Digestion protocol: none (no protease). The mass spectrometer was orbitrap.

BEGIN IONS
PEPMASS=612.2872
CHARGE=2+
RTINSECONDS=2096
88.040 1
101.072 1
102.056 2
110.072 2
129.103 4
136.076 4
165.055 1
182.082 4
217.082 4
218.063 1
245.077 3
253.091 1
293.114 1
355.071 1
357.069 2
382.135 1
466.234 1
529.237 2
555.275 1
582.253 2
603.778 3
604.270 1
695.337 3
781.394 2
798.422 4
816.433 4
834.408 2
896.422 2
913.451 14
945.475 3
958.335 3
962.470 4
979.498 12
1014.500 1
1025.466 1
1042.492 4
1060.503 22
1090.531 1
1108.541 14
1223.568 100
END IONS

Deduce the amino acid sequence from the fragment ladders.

For the precursor at m/z 612.2872 in charge state 2+, the neutral mass is 1222.560 Da.

y ions in order from the C-terminus, measured from water plus a proton (19.018):
y1 182.082: +163.064 = Y
y? 582.253: +400.171 = a gap, left open
y? 695.337: +113.084 = L/I
y? 979.498: +284.161 = maybe Q + R; order not shown
y? 1108.541: +129.043 = E
Subtract the last y ion from the whole peptide (MH+): 115.03 = D

The b ions, taken from the N-terminus, build up from a proton (1.007):
b2 245.077: +244.070 = maybe D + E, or M(+15.99) + P; order not shown
b4 529.237: +284.160 = maybe Q + R; order not shown
b6 798.422: +269.185 = maybe L/I + R; order not shown
b7 913.451: +115.029 = D
b8 1042.492: +129.041 = E
From the final b ion to the whole peptide (MH+ minus water): 163.06 = Y

Given the precursor mass, the b ion at 798.422 and the y ion at 582.253 break bonds that are 156.10 apart: R

Reading, N- to C-terminus: DE<gap 284.160>LRDEY (unresolved stretches are given as masses). Read L as L or I.

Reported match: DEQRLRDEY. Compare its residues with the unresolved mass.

Gap 284.160 -> QR (284.160)
Total: 1222.558 Da calculated, 1222.560 Da from the precursor.

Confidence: 99%
Interpreted peaks: 1223.568 [prec]; 1108.541 [y8]; 913.451 [b7]; 979.498 [y7]; 182.082 [y1]; 1042.492 [b8]; 217.082 [a2]; 962.470 [y7-NH3]; 136.076 [imm(Y)]; 798.422 [b6]; 695.337 [y5]; 245.077 [b2]; 603.778 [prec-NH3^2+]; 781.394 [b6-NH3]; 896.422 [b7-NH3]; 834.408 [y6-NH3]; 102.056 [imm(E)]; 529.237 [b4]; 582.253 [y4]; 1090.531 [y8-H2O]; 101.072 [imm(Q)]; 1014.500 [a8]; 293.114 [y2-H2O]; 1025.466 [b8-NH3]; 88.040 [a1]